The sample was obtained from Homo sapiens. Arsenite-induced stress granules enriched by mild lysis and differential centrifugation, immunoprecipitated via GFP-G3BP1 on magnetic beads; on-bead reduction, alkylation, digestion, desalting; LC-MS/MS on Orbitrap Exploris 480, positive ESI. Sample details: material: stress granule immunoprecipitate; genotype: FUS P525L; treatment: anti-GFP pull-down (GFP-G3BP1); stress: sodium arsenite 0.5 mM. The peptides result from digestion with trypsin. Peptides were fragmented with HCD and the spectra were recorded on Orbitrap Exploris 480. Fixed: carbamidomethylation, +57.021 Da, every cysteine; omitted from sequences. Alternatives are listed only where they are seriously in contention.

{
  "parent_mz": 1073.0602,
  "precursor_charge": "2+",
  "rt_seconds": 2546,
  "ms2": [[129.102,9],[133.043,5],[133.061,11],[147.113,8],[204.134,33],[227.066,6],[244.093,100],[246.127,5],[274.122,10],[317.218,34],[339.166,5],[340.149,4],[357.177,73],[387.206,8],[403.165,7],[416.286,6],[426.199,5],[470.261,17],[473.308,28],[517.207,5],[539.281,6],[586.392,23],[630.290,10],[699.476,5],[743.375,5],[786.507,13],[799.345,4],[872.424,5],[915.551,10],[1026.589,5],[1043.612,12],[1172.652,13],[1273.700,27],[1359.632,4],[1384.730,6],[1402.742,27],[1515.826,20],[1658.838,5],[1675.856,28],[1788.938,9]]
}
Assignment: DQLLCLETEQESILGVIGK - very high
PTMs: only the fixed ones
Elemental formula: C92H157N23O33S
Monoisotopic mass: 2144.1035 Da
Error: +1.1 ppm
Intensity explained: 94%
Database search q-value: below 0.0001
Source protein: Centrosomal protein of 128 kDa (CEP128, Q6ZU80)
Species: Homo sapiens
Neutral mass: 2144.106 Da
Order not fixed by the main ion series: D1-Q2
Labelled peaks: 244.093 [b2], 357.177 [b3], 317.218 [y3], 204.134 [y2], 1675.856 [y15], 473.308 [y5], 1402.742 [y13], 1273.700 [y12], 586.392 [y6], 1515.826 [y14], 470.261 [b4], 1172.652 [y11], 786.507 [y8], 1043.612 [y10], 274.122 [LC internal], 630.290 [b5], 915.551 [y9], 1788.938 [y16], 129.102 [y1-H2O], 147.113 [y1], 387.206 [LLC internal], 403.165 [CLE internal], 1384.730 [y13-H2O], 227.066 [b2-NH3], 416.286 [y4], 246.127 [LC-CO internal], 743.375 [b6], 699.476 [y7], 1658.838 [y15-NH3], 133.043 [immonium C(cam)], 1026.589 [y10-NH3], 339.166 [b3-H2O], 872.424 [b7], 340.149 [b3-NH3]